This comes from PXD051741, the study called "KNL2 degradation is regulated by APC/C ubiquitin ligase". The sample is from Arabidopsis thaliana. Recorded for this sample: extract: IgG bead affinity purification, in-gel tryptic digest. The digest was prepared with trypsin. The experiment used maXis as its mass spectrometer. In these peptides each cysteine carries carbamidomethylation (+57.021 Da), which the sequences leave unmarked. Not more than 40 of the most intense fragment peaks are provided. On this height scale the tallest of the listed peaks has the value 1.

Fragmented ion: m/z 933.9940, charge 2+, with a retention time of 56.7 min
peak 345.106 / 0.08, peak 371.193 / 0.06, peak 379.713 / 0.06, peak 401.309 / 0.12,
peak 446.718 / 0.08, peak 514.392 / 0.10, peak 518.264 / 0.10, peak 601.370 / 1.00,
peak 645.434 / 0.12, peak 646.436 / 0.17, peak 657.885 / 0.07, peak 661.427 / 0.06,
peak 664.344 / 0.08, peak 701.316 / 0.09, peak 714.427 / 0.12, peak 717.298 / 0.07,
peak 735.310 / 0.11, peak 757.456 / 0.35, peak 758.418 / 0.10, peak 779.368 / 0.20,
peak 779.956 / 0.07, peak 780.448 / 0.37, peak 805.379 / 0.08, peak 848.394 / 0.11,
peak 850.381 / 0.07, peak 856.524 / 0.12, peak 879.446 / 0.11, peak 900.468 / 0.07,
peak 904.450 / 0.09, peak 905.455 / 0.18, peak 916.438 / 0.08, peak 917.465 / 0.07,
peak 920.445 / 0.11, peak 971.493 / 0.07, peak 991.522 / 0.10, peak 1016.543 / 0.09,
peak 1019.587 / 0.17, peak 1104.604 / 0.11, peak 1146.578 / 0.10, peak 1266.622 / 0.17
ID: ALFDAGCIYVGVPPLFK (prob. 0.90)
Modified residues: only the fixed ones | Elemental formula: C90H135N19O22S | Theoretical neutral mass: 1865.9750 Da | Error: -0.8 ppm | Matched intensity: 40% | Backbone bonds with an ion: 6 of 16 | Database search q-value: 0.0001 | Neutral mass: 1865.973 Da
Explained peaks: 518.264 [b5]; 601.370 [y5]; 717.298 [b7-H2O]; 735.310 [b7]; 757.456 [y7]; 848.394 [b8]; 856.524 [y8]; 1019.587 [y9]; 1266.622 [b12]